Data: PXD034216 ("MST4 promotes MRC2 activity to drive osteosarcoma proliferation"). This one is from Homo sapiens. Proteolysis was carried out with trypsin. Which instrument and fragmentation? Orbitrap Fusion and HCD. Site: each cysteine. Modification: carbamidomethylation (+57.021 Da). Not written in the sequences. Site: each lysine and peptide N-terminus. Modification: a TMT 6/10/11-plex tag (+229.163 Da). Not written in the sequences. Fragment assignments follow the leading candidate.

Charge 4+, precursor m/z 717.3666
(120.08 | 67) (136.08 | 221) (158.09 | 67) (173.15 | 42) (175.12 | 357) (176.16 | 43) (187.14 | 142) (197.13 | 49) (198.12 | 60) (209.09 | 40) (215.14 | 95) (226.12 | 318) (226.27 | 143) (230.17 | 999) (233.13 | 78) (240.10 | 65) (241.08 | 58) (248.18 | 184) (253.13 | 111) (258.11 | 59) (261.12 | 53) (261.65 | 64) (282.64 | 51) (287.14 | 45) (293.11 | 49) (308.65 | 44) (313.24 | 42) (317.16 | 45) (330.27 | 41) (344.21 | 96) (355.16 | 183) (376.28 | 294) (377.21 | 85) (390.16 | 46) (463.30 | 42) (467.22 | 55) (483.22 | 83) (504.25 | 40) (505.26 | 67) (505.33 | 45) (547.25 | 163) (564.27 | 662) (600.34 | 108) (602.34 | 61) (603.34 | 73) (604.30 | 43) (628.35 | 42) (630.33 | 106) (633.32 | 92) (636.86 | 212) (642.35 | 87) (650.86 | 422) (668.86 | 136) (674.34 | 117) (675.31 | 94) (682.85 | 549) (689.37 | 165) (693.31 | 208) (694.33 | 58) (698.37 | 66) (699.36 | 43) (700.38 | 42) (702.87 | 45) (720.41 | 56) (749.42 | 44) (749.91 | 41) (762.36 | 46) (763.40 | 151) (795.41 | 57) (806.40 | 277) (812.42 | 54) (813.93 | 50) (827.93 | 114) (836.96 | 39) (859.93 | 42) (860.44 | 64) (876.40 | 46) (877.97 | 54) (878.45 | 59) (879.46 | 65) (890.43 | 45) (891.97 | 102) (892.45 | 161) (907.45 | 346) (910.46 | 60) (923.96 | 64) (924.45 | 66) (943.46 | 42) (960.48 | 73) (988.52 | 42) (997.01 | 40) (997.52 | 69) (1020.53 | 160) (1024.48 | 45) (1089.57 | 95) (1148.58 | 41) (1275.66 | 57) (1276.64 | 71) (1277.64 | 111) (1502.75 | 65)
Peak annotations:
136.08 imm. Y
158.09 y1-NH3
175.12 y1
230.17 cleaved tag
282.64 y4 2+
287.14 y2-NH3
355.16 internal PQE
377.21 b1
390.16 internal EPY
467.22 y3
483.22 internal PQEQ
505.26 b2
547.25 y4-NH3
564.27 y4
603.34 internal NMK
633.32 b3
674.34 b7-NH3 2+
675.31 y5-H2O
682.85 b7 2+
693.31 y5
698.37 b4-CH4SO
762.36 b4
795.41 b9 2+
806.40 y6
859.93 b10 2+
876.40 b5
890.43 y7-NH3
907.45 y7
923.96 b11 2+
1020.53 y8
1148.58 y9
1277.64 y10
1502.75 y12
Candidate: M(+15.99)QQENMKPQEQLTLEPYER
Est. probability: 0.99
Could also be: -
Molecular formula: C117[13C]8H202N30[15N]2O40S2; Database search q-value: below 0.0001; Organism: Homo sapiens